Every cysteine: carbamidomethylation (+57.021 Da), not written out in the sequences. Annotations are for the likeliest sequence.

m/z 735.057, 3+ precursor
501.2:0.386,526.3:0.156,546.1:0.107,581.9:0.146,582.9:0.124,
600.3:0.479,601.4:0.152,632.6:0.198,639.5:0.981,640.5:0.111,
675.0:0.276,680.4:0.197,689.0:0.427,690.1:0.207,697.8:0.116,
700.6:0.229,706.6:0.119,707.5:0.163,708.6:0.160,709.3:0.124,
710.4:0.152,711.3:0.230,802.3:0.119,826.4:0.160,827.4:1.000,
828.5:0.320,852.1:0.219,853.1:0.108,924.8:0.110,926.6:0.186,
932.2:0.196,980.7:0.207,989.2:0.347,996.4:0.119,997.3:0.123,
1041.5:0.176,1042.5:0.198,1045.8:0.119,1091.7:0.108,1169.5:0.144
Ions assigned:
y4 501.2
b10 2+ 581.9
y5 600.3
y5 iso1 601.4
b11 2+ 639.5
b12 2+ 689.0
a6 707.5
y6-H2O 710.4
y6-NH3 711.3
b14 2+ 802.3
y7 827.4
y7 iso1 828.5
b15 2+ 852.1
y8 926.6
b16 2+ 932.2
y17 2+ 989.2
y9 1041.5
y18 2+ 1045.8
b9 1091.7
First choice: LLQDVR(+10.01)QDLADVVQVCEGK(+8.01)
Probability: 99%
Formula: C80[13C]12H157N21[15N]6O32S; Theoretical neutral mass: 2202.1433 Da; Backbone bonds with an ion: 9 of 18; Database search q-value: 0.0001; From protein: Cytoplasmic dynein 1 heavy chain 1 (DYNC1H1, Q14204); Location: 4423-4441; Observed mass: 2202.149 Da

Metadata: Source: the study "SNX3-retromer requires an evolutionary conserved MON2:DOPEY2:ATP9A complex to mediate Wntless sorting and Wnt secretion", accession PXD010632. The material is from Homo sapiens. Conditions of this sample: strain: RPE-1; material: cell lysate; extract: GFP nanotrap immunoprecipitation; silac channels: GFP (light), GFP-SNX3 (medium), GFP-SNX12 (heavy). Protein digestion was performed with trypsin. Tandem mass spectra were obtained on LTQ Orbitrap Velos by means of CID fragmentation. Fragment masses are of low resolution, good to about 0.5 m/z.